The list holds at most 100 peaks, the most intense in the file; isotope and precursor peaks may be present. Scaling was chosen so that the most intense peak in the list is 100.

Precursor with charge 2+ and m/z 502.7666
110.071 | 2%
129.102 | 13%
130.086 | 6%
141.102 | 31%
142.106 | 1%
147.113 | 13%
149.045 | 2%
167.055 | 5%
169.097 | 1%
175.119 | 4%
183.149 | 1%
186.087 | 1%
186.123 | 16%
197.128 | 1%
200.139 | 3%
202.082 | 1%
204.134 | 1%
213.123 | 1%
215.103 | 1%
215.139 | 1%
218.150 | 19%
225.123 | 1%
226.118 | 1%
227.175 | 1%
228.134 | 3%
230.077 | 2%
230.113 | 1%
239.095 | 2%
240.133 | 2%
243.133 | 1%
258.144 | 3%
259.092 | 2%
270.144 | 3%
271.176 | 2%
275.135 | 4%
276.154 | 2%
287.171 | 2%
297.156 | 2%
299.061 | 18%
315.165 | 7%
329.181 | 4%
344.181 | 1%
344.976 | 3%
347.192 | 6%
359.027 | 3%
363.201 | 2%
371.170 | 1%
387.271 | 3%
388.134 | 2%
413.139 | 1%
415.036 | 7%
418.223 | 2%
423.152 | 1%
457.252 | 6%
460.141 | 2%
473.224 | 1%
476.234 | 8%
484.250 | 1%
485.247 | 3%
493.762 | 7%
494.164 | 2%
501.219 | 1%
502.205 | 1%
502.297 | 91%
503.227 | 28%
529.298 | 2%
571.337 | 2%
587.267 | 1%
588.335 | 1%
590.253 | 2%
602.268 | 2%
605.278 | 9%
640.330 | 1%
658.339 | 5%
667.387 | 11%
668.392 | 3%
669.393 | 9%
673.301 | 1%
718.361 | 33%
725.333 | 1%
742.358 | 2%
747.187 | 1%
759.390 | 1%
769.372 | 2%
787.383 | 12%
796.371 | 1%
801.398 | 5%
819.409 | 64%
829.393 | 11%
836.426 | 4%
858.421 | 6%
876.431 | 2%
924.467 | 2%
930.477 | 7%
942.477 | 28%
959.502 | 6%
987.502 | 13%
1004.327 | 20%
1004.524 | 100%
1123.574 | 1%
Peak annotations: 129.102: y1-H2O | 130.086: y1-NH3 | 147.113: y1 | 200.139: y2-H2O | 218.150: y2 | 270.144: b2-NH3 | 287.171: b2 | 329.181: y3-H2O | 344.181: int TLE | 347.192: y3 | 388.134: int EEE | 473.224: int TLEE | 476.234: y4 | 493.762: precursor-H2O 2+ | 501.219: int LEEE | 529.298: b4 | 587.267: y5-H2O | 605.278: y5 | 640.330: b5-H2O | 658.339: b5 | 718.361: y6 | 759.390: a6 | 769.372: b6-H2O | 787.383: b6 | 801.398: y7-H2O | 819.409: y7 | 858.421: b7 | 1004.524: precursor
Leading candidate: K[Carbamidomethyl]TLEEEAK
Confidence in the match: low, 55%
Close rivals: [Carbamidomethyl]-KTLEEEAK [very low, 35%]
The site of the modification is ambiguous.
Protein: Myosin-9 (MYH9, P35579); Location: 1174-1181; Taxon: Homo sapiens; Precursor neutral mass: 1003.519 Da

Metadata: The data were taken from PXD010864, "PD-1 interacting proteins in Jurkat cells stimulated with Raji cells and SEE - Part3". Sampled organism(s): Homo sapiens. Affinity purification-mass spectrometry of Twin-Strep-tagged PD-1 expressed in Jurkat T cells to define the PD-1 interactome after contact with Raji B cells, with or without PD-L1 and the superantigen SEE. Cells were lysed before or 2 and 5 min after contact, with untagged PD-1 Jurkat cells as specificity controls, in three biological replicates. The runs here are peak lists from data-dependent runs used for spectral library building. Sample details: strain: Jurkat T cells with Raji B cells; material: cell lysate; extract: Strep-Tactin affinity purification of PD-1 complexes. Proteins were subjected to digestion with trypsin. For these measurements the instrument was Orbitrap Fusion Lumos. Note that fragments of known charge are reported as if singly charged.